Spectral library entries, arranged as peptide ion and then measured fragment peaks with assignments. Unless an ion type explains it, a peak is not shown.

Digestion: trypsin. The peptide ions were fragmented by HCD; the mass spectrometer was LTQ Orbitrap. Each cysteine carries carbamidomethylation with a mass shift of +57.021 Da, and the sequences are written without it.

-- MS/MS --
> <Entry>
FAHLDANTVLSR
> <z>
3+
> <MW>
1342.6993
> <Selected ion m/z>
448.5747
Mass               RelativeIntensity  Annotation
========================================================
120.081            74                 F immonium
175.119            35                 y1
245.126            8                  y2-NH3
262.151            25                 y2
356.172            16                 b3
375.236            100                y3
437.214            7                  int(AHLD)
474.303            28                 y4
575.356            9                  y5
584.283            9                  b5
655.323            11                 b6
769.369            12                 b7
852.404            9                  b8-H2O
Certainty: almost certain, 99%